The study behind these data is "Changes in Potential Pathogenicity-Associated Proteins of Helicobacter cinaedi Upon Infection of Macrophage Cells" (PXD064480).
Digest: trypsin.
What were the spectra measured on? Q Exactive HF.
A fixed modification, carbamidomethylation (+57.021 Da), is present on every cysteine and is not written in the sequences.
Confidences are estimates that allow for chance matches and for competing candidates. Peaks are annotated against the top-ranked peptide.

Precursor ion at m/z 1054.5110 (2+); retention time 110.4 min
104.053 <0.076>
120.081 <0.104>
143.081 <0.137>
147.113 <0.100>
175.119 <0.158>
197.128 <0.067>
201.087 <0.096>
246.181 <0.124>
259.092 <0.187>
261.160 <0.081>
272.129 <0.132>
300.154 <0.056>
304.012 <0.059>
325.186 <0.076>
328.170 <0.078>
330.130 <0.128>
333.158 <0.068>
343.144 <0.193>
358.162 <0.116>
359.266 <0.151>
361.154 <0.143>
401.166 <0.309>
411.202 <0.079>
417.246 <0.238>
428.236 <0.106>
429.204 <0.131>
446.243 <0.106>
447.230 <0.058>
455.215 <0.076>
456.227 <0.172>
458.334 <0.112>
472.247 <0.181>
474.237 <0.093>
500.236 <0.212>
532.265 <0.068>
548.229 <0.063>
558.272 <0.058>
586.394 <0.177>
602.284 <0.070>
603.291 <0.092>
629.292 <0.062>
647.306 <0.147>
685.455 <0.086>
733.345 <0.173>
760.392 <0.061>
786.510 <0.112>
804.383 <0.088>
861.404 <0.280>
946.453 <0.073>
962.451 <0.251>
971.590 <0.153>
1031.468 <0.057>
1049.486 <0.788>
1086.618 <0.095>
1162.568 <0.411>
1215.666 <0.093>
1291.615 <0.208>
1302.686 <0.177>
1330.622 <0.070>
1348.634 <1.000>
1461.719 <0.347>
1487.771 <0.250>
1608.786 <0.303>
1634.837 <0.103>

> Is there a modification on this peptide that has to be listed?
No modification to report.

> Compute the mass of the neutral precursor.
The expression (m/z − 1.00728) × 2 evaluates to 2107.007 Da.

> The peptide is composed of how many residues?
Its length is 20 residues.

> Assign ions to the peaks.
y1	175.119
y3	417.246
y4	532.265
y6	733.345
y7	804.383
y8	861.404
y9	962.451
y10	1049.486
y11	1162.568
y12	1291.615
y13	1348.634
y14	1461.719
y15	1608.786
b2	143.081
b4	401.166
b5	500.236
b6	647.306
b7	760.392
b9	946.453
y10-H2O	1031.468
y13-H2O	1330.622
b6-H2O	629.292
AE internal	201.087
EE internal	259.092
FL internal	261.160
LGE internal	300.154
AEE internal	330.130
EEV internal	358.162
immonium F	120.081

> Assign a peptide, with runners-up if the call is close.
1) AAEEVFLGEISTGASNDLER | 99%
Further peaks fit a co-eluting peptide: AGMTLFGQSEDGQTVQVIVK, 2+, precursor 1054.54. Ions: y1 147.113, y2 246.181, y3 359.266, b4 361.154, y4 458.334, b5 474.237, y5 586.394, y7 786.510, y9 971.590, y10 1086.618, y12 1302.686, y14 1487.771, y15 1634.837